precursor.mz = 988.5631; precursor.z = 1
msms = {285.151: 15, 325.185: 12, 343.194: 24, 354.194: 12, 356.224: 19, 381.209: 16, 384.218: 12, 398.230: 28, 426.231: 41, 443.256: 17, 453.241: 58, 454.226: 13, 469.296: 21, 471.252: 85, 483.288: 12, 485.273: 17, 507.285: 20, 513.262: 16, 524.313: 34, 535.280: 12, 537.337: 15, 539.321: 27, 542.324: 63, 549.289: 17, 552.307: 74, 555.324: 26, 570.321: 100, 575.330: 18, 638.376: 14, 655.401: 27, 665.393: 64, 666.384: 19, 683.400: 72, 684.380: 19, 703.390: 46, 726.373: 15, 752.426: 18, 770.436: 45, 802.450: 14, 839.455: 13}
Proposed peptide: SVVQGVLSSL (confident, 99%)
Molecular formula: C43H77N11O15; Monoisotopic mass: 987.5601 Da; Precursor error: -4.3 ppm; Matched intensity: 67%; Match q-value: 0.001; Protein: Large proline-rich protein BAG6 (BAG6, P46379); Taxon: Homo sapiens; Neutral mass: 987.556 Da; Order taken from the database: S1-V2, S9-L10
Peak identities: 575.330 [y6+]; 703.390 [y7+]; 802.450 [y8+]; 471.252 [b5+]; 570.321 [b6+]; 683.400 [b7+]; 770.436 [b8+]; 453.241 [b5-H2O+]; 454.226 [b5-NH3+]; 552.307 [b6-H2O+]; 665.393 [b7-H2O+]; 666.384 [b7-NH3+]; 752.426 [b8-H2O+]; 839.455 [b9-H2O+]; 443.256 [a5+]; 542.324 [a6+]; 655.401 [a7+]; 285.151 [internal VQG]; 384.218 [internal VVQG]; 398.230 [internal QGVL]

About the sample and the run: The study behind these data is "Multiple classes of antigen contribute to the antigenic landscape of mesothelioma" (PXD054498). organism=Homo sapiens. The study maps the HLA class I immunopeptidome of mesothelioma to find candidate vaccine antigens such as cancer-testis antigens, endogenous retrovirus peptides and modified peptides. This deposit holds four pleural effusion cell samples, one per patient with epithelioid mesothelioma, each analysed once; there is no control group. Conditions of this sample: material: pleural effusion cells; clinical group: epithelioid malignant pleural mesothelioma; extract: HLA class I peptides (W6/32 immunoprecipitation). These peptides were analyzed without prior protease digestion. What were the spectra measured on? Bruker Daltonics timsTOF series.